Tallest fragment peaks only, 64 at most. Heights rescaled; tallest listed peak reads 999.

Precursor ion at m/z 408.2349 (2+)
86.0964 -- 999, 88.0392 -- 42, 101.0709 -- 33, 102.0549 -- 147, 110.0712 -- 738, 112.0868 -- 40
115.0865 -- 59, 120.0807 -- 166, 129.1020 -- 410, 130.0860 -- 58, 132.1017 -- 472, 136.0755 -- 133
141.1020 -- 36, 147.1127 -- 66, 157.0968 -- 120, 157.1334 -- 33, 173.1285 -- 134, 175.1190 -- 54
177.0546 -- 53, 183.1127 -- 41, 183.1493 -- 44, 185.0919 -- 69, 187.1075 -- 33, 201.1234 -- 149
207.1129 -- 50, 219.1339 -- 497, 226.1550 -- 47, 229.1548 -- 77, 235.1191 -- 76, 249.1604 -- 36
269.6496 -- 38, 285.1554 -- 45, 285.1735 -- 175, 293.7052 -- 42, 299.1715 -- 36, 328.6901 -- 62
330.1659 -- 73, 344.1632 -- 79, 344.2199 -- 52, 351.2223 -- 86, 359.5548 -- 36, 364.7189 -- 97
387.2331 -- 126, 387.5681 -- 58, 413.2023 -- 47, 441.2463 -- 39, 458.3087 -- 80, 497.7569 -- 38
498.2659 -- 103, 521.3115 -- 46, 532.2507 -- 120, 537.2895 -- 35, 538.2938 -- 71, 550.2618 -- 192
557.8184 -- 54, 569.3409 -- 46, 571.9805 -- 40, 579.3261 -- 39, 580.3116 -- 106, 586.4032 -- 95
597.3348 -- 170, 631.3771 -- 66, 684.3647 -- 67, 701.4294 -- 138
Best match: SPKQGVSL
Confidence: near certain, 98%
Also possible: n/a
PTMs: none
Elemental formula: C35H62N10O12
Share of listed intensity explained: 43%
Taxon: Homo sapiens
Precursor neutral mass: 814.455 Da
Order not fixed by the main ion series: K3-Q4
Peaks accounted for:
86.0964 imm. L/I
101.0709 imm. Q
132.1017 y1
157.0968 a2
185.0919 b2
187.1075 VS internal
201.1234 y2-H2O
219.1339 y2
226.1550 PK internal
285.1554 QGV internal
299.1715 b6++
364.7189 y7++
441.2463 b4
498.2659 b5
569.3409 a6
579.3261 b6-H2O
580.3116 b6-NH3
597.3348 b6
631.3771 y6
684.3647 b7

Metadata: The sample derives from Homo sapiens. Recorded for this sample: strain: LP-1; material: cell line MHC class I immunopeptides; extract: 35% acetonitrile C18 elution. Sample preparation did not include digestion with a protease. Note that the data were acquired on Q Exactive with HCD fragmentation.